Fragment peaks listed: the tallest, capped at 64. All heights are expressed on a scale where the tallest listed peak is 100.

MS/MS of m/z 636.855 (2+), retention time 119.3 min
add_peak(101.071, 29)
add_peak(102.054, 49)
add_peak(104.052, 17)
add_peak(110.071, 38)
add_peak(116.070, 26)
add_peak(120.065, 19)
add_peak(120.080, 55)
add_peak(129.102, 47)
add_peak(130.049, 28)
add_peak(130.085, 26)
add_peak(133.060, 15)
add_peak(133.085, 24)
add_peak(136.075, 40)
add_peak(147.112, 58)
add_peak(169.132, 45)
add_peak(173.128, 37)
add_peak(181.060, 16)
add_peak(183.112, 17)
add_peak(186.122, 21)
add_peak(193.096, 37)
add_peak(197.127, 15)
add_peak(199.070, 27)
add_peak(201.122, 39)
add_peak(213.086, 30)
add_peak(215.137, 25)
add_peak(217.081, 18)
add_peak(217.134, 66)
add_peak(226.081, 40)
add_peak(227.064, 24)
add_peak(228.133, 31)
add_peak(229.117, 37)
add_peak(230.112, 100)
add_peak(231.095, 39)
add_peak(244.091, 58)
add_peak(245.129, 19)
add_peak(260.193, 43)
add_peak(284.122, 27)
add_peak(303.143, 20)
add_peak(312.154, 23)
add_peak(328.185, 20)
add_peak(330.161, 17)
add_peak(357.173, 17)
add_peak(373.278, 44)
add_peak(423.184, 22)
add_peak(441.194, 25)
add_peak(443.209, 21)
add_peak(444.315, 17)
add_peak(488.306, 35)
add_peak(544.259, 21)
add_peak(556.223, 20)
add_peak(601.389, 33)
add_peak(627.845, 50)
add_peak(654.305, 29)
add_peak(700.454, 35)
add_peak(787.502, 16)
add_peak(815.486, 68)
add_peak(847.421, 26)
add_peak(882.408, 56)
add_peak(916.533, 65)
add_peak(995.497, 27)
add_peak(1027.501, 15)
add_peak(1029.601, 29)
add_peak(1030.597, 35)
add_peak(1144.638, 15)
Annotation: y1 = 147.112 | y2 = 260.193 | y3 = 373.278 | y4 = 488.306 | y5 = 601.389 | y6 = 700.454 | y7 = 815.486 | y8 = 916.533 | y9 = 1029.601 | y10 = 1144.638 | b2 = 244.091 | b3 = 357.173 | y1-H2O = 129.102 | y1-NH3 = 130.085 | b2-H2O = 226.081 | b2-NH3 = 227.064 | b4-NH3 = 441.194 | b5-NH3 = 556.223 | b6-H2O = 654.305 | b8-H2O = 882.408 | b9-H2O = 995.497 | a1 = 101.071 | prec-H2O++ = 627.845 | int. DLT-H2O = 312.154 | int. DVI = 328.185 | int. DLT = 330.161 | int. DVID = 443.209 | y9 iso1 = 1030.597
Proposed sequence: QDLTDVIDILK - 99%
Modified residues: none
Calculated monoisotopic mass: 1271.6973 Da
Share of listed intensity explained: 48%
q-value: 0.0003
From protein: Uncharacterized protein (BLCOC_09320, A0ABZ0U5V3)
Organism: Blautia producta
Observed mass: 1271.695 Da
Order taken from the database: none

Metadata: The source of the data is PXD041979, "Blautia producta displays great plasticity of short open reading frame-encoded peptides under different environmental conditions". Taxonomy: Blautia producta ATCC 27340 = DSM 2950. Sample conditions: strain: DSM 2950; genome: CP039126; material: cells; time: exponential phase; medium: YCFA; extract: low-molecular-weight fraction, basic depletion (ACN/TEAB). Peptides were generated by digestion with trypsin. The data were collected using HCD fragmentation.